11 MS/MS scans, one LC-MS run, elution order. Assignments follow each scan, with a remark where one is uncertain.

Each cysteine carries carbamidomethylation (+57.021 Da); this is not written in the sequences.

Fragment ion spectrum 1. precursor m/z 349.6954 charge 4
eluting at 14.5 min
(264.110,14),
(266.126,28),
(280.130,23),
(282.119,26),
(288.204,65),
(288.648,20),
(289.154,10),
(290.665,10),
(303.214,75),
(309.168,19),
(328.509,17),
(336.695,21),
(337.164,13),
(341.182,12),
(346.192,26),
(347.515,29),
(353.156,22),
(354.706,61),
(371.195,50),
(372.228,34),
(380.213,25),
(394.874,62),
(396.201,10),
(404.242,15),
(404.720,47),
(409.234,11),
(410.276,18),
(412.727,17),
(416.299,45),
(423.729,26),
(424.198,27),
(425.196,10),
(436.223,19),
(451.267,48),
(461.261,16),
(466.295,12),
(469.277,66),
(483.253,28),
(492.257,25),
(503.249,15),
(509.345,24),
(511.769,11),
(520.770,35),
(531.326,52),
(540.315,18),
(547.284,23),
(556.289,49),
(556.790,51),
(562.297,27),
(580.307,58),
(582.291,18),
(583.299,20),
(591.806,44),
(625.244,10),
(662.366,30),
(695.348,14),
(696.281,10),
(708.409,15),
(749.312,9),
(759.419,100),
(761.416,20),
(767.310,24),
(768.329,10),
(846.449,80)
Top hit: LVAAGHSPMDLKR isolated at M+1
Probability: 0.99
Explained peaks: 303.21 [y(2)] | 416.30 [y(3)] | 531.33 [y(4)] | 662.37 [y(5)] | 759.42 [y(6)] | 380.21 [y(6)^2+] | 846.45 [y(7)] | 423.73 [y(7)^2+] | 492.26 [y(8)^2+] | 328.51 [y(8)^3+] | 520.77 [y(9)^2+] | 347.52 [y(9)^3+] | 556.29 [y(10)^2+] | 371.20 [y(10)^3+] | 591.81 [y(11)^2+] | 394.87 [y(11)^3+] | 483.25 [y(8)-H2O^2+] | 511.77 [y(9)-H2O^2+] | 547.28 [y(10)-H2O^2+] | 583.30 [y(11)-NH3^2+] | 264.11 [GHS-H2O internal] | 266.13 [AGH internal] | 282.12 [GHS internal] | 337.16 [AAGH internal] | 353.16 [AGHS internal] | 556.79 [y(10)^2+ isotope]

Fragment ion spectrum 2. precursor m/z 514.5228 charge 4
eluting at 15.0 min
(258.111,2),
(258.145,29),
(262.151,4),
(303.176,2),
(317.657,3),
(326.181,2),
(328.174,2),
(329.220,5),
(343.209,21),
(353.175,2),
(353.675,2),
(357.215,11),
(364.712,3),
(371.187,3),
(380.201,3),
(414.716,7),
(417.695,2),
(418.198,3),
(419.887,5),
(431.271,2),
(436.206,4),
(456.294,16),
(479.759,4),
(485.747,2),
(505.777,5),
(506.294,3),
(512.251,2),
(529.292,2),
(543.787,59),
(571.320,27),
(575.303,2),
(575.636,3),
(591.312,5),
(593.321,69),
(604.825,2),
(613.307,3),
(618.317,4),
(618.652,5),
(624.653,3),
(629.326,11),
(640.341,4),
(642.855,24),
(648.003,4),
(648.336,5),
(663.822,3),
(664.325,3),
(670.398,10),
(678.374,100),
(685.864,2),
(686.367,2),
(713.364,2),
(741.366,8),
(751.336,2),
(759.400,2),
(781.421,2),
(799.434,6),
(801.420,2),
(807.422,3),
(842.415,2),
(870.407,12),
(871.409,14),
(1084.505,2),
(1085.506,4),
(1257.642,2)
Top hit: LAEQN[Deamidated]KIPAEESEAIKQR
Probability: 0.40
Alternative assignments: something else [0.60]
Explained peaks: 303.18 [y(2)] | 431.27 [y(3)] | 1257.64 [y(11)] | 629.33 [y(11)^2+] | 419.89 [y(11)^3+] | 685.86 [y(12)^2+] | 807.42 [y(14)^2+] | 648.00 [y(17)^3+] | 781.42 [b(7)-NH3] | 648.34 [y(17)^3+ isotope] | 686.37 [y(12)^2+ isotope]

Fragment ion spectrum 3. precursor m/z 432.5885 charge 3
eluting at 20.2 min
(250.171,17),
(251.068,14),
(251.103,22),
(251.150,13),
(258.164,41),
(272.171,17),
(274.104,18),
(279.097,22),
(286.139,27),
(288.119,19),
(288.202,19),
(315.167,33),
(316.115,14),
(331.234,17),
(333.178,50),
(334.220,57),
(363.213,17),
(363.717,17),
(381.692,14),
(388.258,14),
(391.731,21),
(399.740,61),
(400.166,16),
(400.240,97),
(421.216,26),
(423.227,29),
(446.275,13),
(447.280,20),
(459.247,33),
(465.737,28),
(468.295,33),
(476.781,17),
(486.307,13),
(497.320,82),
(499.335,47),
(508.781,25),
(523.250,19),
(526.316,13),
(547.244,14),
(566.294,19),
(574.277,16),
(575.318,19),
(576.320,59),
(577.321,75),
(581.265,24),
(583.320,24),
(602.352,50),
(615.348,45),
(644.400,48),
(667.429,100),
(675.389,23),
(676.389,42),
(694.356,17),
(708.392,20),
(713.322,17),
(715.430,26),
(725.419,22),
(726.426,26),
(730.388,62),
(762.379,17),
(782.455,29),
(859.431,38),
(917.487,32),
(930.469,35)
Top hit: LMVAVDPAPVKR
Probability: 0.75
Alternative assignments: something else [0.25]
Explained peaks: 499.34 [y(4)] | 250.17 [y(4)^2+] | 667.43 [y(6)] | 334.22 [y(6)^2+] | 782.46 [y(7)] | 391.73 [y(7)^2+] | 476.78 [y(9)^2+] | 526.32 [y(10)^2+] | 583.32 [y(11)-NH3^2+]

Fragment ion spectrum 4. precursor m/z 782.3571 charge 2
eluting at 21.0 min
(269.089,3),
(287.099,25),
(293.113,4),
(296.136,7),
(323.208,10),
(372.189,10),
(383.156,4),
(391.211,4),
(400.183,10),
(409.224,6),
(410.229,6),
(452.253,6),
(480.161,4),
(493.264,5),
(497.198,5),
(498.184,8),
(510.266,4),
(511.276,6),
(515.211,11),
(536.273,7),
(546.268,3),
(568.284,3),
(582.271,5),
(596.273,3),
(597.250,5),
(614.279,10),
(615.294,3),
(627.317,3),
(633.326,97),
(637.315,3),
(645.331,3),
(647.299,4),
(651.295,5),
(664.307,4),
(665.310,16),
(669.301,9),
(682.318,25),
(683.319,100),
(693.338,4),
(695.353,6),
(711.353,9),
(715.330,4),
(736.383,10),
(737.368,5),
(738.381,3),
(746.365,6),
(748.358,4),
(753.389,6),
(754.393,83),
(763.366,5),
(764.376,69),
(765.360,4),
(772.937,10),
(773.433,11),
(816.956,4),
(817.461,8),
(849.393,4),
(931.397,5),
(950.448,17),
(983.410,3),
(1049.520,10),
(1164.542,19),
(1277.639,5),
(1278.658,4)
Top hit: N[Deamidated]GNLDVTTDPPKEY
Probability: 0.45
Alternative assignments: NGN[Deamidated]LDVTTDPPKEY [0.40]; something else [0.15]
Explained peaks (first sequence): 536.27 [y(4)] | 633.33 [y(5)] | 748.36 [y(6)] | 849.39 [y(7)] | 950.45 [y(8)] | 1049.52 [y(9)] | 1164.54 [y(10)] | 1277.64 [y(11)] | 287.10 [b(3)] | 400.18 [b(4)] | 515.21 [b(5)] | 614.28 [b(6)] | 715.33 [b(7)] | 931.40 [b(9)] | 293.11 [y(2)-H2O] | 269.09 [b(3)-H2O] | 383.16 [b(4)-NH3] | 497.20 [b(5)-H2O] | 498.18 [b(5)-NH3] | 596.27 [b(6)-H2O] | 597.25 [b(6)-NH3] | 683.32 [b(13)-NH3^2+] | 372.19 [a(4)] | 323.21 [PPK internal] | 452.25 [PPKE internal]

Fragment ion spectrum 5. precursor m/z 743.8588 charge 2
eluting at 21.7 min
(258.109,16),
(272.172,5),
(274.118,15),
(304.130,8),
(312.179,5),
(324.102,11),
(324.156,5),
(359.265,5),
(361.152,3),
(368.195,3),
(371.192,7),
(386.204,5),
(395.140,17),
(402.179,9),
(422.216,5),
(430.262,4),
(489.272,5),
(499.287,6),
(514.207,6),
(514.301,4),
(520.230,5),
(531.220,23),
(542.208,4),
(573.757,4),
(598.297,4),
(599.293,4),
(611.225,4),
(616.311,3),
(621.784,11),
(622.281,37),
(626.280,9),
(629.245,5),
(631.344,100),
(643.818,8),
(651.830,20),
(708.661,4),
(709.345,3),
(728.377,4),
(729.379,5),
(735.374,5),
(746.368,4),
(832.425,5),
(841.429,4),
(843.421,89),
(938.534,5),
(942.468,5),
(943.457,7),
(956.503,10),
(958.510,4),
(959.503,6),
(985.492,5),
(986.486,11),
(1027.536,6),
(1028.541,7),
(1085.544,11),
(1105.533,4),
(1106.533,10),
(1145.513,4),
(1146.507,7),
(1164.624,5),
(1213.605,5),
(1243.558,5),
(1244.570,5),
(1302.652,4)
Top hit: SWQEIPGAEAAEAK
Probability: 0.85
Alternative assignments: something else [0.15]
Explained peaks: 746.37 [y(8)] | 843.42 [y(9)] | 422.22 [y(9)^2+] | 956.50 [y(10)] | 1085.54 [y(11)] | 1213.61 [y(12)] | 274.12 [b(2)] | 402.18 [b(3)] | 531.22 [b(4)] | 598.30 [y(12)-H2O^2+] | 258.11 [GAE internal] | 371.19 [QEI internal]

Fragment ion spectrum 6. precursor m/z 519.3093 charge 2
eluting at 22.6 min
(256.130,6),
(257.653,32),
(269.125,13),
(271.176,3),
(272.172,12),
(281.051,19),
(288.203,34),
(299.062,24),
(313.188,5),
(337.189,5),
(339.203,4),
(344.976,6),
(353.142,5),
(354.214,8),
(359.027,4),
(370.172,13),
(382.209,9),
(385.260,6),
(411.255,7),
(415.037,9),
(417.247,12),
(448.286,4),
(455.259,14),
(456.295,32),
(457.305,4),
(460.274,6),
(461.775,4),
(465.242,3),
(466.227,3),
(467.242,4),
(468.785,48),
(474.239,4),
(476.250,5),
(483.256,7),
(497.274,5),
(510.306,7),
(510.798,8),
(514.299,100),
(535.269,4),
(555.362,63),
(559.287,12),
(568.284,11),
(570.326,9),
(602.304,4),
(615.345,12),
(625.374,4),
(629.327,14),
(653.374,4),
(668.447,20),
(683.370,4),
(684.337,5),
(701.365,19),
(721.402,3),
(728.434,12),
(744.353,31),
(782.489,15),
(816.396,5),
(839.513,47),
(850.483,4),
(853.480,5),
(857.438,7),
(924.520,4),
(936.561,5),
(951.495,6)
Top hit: TPGNIVAIRP
Probability: 0.99
Explained peaks: 272.17 [y(2)] | 385.26 [y(3)] | 456.30 [y(4)] | 555.36 [y(5)] | 668.45 [y(6)] | 782.49 [y(7)] | 839.51 [y(8)] | 936.56 [y(9)] | 468.79 [y(9)^2+] | 256.13 [b(3)] | 370.17 [b(4)] | 483.26 [b(5)] | 461.78 [b(9)^2+] | 460.27 [y(9)-NH3^2+] | 353.14 [b(4)-NH3] | 465.24 [b(5)-H2O] | 466.23 [b(5)-NH3] | 455.26 [a(5)] | 510.31 [p-H2O^2+] | 510.80 [p-NH3^2+] | 269.13 [PGN internal] | 382.21 [PGNI internal]

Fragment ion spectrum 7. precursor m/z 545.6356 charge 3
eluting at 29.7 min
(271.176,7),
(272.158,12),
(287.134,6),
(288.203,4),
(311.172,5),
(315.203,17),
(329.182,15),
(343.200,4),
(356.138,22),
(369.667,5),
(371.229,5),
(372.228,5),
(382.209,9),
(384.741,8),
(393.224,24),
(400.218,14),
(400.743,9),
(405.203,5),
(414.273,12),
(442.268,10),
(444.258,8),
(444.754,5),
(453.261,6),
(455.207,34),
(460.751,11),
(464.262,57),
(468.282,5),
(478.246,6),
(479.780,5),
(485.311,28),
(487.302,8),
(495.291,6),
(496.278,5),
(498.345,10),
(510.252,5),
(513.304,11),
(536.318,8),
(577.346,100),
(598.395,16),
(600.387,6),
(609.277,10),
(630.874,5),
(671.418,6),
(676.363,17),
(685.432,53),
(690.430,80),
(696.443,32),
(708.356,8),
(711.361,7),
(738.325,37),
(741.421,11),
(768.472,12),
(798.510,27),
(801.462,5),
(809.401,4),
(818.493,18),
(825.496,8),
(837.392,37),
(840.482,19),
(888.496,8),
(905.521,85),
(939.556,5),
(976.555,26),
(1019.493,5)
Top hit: NMQPPQLGPAIAQLR isolated at M+1
Probability: 0.90
Explained peaks: 288.20 [y(2)] | 487.30 [y(4)] | 600.39 [y(5)] | 671.42 [y(6)] | 768.47 [y(7)] | 384.74 [y(7)^2+] | 825.50 [y(8)] | 630.87 [y(12)^2+] | 809.40 [b(7)] | 271.18 [y(2)-NH3] | 356.14 [b(3)-H2O]

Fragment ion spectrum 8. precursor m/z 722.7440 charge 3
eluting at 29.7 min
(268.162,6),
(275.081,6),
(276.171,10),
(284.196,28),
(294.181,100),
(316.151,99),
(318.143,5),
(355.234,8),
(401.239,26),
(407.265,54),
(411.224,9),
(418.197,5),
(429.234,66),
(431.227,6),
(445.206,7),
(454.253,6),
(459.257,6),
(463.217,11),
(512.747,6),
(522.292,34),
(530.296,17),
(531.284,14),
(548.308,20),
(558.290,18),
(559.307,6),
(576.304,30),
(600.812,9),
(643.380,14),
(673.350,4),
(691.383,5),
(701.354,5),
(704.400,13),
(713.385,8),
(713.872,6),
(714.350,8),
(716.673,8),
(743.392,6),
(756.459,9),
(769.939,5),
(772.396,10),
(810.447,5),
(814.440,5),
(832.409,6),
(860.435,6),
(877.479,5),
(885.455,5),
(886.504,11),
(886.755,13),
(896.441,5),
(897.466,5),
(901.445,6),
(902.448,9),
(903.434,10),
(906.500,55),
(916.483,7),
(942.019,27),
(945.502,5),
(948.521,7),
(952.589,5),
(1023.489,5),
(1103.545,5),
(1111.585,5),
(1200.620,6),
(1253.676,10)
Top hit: GLIAPGYLKGDEPVIIAGASPK
Probability: 0.90
Explained peaks: 459.26 [y(5)] | 530.30 [y(6)] | 643.38 [y(7)] | 756.46 [y(8)] | 952.59 [y(10)] | 1253.68 [y(13)] | 691.38 [y(14)^2+] | 906.50 [y(18)^2+] | 942.02 [y(19)^2+] | 284.20 [b(3)] | 355.23 [b(4)] | 810.45 [b(16)-NH3^2+] | 318.14 [PGY internal] | 431.23 [PGYL internal]

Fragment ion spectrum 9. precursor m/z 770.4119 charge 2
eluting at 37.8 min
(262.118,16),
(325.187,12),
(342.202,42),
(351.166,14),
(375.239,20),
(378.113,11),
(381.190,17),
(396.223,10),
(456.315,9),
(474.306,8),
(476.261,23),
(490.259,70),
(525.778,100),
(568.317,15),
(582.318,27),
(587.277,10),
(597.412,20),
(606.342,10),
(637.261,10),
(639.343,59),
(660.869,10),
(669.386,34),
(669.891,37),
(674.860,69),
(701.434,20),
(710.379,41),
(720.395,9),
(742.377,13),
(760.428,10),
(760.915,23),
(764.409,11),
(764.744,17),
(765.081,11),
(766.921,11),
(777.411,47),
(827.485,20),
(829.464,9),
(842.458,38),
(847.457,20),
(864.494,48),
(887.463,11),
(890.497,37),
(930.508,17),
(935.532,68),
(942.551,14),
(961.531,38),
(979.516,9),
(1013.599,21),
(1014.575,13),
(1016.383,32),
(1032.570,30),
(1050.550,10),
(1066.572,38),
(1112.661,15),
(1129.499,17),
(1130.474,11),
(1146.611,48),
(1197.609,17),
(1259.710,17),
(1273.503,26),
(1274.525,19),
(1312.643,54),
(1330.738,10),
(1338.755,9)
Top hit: LLDMMAYNLVSLR isolated at M+1
Probability: 0.99
Explained peaks: 375.24 [y(3)] | 474.31 [y(4)] | 701.43 [y(6)] | 864.49 [y(7)] | 935.53 [y(8)] | 1066.57 [y(9)] | 1197.61 [y(10)] | 1312.64 [y(11)] | 342.20 [b(3)] | 847.46 [y(7)-NH3] | 760.92 [p-H2O^2+] | 378.11 [DMM internal]

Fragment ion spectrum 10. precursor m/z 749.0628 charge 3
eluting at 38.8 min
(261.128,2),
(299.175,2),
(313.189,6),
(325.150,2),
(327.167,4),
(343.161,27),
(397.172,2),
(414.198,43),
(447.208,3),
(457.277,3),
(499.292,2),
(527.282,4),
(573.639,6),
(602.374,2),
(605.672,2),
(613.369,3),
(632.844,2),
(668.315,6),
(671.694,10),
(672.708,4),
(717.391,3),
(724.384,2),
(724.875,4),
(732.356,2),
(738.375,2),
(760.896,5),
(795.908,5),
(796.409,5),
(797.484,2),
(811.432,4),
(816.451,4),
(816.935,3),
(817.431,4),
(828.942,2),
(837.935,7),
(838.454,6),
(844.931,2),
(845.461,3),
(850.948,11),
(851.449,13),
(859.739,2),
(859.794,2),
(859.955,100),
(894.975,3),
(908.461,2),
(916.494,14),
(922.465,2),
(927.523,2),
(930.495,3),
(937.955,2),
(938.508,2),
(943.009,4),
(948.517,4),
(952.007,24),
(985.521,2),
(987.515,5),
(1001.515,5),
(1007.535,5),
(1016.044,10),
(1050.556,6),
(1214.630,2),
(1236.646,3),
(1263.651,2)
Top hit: DVQAIPTGSISLDIALGVGGVPK + a calcium ion in place of two protons (+37.947 Da) (site open)
Probability: 0.40
Alternative assignments: something else [0.60]
Explained peaks: 457.28 [y(5)] | 613.37 [y(7)] | 797.48 [y(9)] | 1263.65 [y(13)] | 760.90 [y(16)^2+] | 811.43 [y(17)^2+] | 859.96 [y(18)^2+] | 916.49 [y(19)^2+] | 952.01 [y(20)^2+] | 1016.04 [y(21)^2+] | 343.16 [b(3)] | 414.20 [b(4)] | 527.28 [b(5)] | 850.95 [y(18)-H2O^2+] | 851.45 [y(18)-NH3^2+] | 943.01 [y(20)-H2O^2+] | 1007.54 [y(21)-NH3^2+] | 325.15 [b(3)-H2O] | 397.17 [b(4)-NH3] | 313.19 [QAI internal]

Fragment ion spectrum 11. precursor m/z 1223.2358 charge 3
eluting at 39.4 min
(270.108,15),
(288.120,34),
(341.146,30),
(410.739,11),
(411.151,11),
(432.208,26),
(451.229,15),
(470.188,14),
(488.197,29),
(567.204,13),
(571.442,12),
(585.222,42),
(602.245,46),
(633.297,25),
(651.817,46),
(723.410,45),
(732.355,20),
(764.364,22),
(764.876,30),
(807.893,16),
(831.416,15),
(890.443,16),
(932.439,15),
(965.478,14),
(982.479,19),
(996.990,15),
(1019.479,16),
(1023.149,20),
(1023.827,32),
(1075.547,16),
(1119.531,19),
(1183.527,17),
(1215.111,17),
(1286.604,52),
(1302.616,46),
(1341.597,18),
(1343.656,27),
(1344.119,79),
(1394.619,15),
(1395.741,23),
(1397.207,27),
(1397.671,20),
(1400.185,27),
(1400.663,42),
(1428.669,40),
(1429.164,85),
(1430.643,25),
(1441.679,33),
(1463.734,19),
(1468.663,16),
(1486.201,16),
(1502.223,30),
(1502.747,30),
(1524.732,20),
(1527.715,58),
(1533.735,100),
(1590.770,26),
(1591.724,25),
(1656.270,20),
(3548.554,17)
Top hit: ADTAENPLGLN[Deamidated]GFEFVEFTSPQPEVM[Oxidation]EHLFER
Probability: 0.45
Alternative assignments: something else [0.55]
Explained peaks: 451.23 [y(3)] | 1302.62 [y(10)] | 651.82 [y(10)^2+] | 1527.72 [y(12)] | 764.36 [y(12)^2+] | 807.89 [y(13)^2+] | 1119.53 [y(18)^2+] | 1428.67 [y(24)^2+] | 1533.74 [y(26)^2+] | 1590.77 [y(27)^2+] | 288.12 [b(3)] | 488.20 [b(5)] | 602.25 [b(6)] | 982.48 [b(10)] | 1430.64 [b(14)] | 1463.73 [y(12)-CH4SO] | 1524.73 [y(26)-H2O^2+] | 270.11 [b(3)-H2O] | 341.15 [b(4)-H2O] | 470.19 [b(5)-H2O] | 585.22 [b(6)-NH3] | 1429.16 [y(24)^2+ isotope]

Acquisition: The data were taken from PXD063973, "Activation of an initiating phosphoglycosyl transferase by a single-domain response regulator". Taxonomy: Myxococcus xanthus DK 1622. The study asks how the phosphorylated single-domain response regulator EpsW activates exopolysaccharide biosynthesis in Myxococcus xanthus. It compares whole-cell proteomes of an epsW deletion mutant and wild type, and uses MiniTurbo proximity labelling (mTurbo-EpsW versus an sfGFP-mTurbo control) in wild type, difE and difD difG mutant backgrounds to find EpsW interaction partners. Proteins were proteolysed with trypsin. Fragmentation: HCD; instrument: Orbitrap Exploris 480.